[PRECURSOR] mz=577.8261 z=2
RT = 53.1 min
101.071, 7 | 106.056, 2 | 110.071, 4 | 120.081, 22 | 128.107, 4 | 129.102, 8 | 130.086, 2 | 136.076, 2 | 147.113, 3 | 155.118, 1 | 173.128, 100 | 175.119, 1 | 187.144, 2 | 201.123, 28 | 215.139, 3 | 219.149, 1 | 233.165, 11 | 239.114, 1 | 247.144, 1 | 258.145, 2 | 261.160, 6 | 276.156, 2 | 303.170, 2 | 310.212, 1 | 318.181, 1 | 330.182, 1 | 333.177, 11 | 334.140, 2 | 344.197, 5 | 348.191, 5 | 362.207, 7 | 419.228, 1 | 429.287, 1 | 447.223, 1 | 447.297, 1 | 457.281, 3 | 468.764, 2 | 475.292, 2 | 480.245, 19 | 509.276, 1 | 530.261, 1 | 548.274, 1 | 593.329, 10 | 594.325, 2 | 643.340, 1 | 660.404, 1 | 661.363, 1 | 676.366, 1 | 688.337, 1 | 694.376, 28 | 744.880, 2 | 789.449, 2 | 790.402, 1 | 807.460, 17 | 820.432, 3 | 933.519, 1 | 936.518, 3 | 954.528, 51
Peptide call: TVFLTLFGEK, very high, 99%
Modified residues: none
Formula: C56H87N11O15
Calculated mass: 1153.6383 Da
Precursor error: -0.6 ppm
Matched intensity: 88%
Bonds covered: 8 of 9
Source protein: Myosin regulatory light chain 2, atrial isoform (MYL7, Q01449)
Residues: 88-97
Protein's organism: Homo sapiens
Annotation: 173.128 a2, 954.528 y8, 201.123 b2, 694.376 y6, 120.081 F immonium, 480.245 y4, 807.460 y7, 333.177 y3, 233.165 int FL-28, 593.329 y5, 129.102 y1-18, 362.207 int FLT, 261.160 int FL, 344.197 int FLT-18, 348.191 b3, 147.113 y1, 215.139 int LT, 936.518 y8-18, 334.140 int FGE, 187.144 int LT-28, 475.292 int FLTL, 276.156 y2, 789.449 y7-18, 130.086 y1-17, 258.145 y2-18, 468.764 y8-18^2+, 219.149 int VF-28, 676.366 y6-18, 318.181 int LFG, 247.144 int VF, 419.228 int TLFG, 447.223 int LFGE, 330.182 b3-18

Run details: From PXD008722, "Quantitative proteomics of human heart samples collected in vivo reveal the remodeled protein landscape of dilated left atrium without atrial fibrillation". The sample was obtained from Homo sapiens. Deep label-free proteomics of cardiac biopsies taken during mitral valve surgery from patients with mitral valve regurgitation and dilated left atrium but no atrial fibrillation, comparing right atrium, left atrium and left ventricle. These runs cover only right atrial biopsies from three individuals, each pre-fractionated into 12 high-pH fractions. Sample conditions: material: right atrium biopsy; clinical group: mitral valve regurgitation; fraction: 6. The proteins were cleaved with trypsin. The mass spectrometer used was Q Exactive, with HCD as the fragmentation method.